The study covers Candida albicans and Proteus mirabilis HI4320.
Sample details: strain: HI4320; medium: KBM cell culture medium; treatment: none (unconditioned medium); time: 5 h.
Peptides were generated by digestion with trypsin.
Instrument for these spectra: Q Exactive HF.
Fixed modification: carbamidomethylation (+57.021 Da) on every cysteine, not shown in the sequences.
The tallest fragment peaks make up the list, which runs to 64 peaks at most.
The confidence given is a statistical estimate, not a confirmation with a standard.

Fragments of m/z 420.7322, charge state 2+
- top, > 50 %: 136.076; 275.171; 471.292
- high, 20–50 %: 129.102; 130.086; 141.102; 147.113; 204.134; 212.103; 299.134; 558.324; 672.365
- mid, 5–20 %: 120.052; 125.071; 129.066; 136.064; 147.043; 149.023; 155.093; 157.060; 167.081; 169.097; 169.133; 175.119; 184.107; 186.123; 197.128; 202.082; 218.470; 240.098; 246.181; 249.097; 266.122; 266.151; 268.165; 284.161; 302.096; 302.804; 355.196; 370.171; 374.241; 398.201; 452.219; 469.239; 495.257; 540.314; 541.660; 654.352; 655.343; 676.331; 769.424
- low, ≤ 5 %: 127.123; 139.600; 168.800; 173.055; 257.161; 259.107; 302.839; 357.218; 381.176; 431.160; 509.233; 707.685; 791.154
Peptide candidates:
  APNSPVAGK	high, 99%
Elemental formula: C36H61N11O12; Explained intensity: 65%; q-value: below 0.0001; Source protein: Phosphate acetyltransferase (pta, B4EZE0); Measured neutral mass: 839.450 Da
Labelled peaks: 129.066 internal AG | 129.102 y1-H2O+ | 130.086 y1-NH3+ | 141.102 a2+ | 147.113 y1+ | 169.097 b2+ | 169.133 internal PV-CO | 184.107 internal PN-CO | 186.123 y2-H2O+ | 197.128 internal PV | 202.082 internal NS | 204.134 y2+ | 212.103 internal PN | 257.161 y3-H2O+ | 266.151 internal SPV-H2O | 268.165 internal PVA | 275.171 y3+ | 284.161 internal SPV | 299.134 internal PNS | 355.196 internal SPVA | 370.171 b4+ | 374.241 y4+ | 398.201 internal NSPV | 471.292 y5+ | 495.257 internal PNSPV | 540.314 y6-H2O+ | 558.324 y6+ | 654.352 y7-H2O+ | 655.343 y7-NH3+ | 672.365 y7+ | 769.424 y8+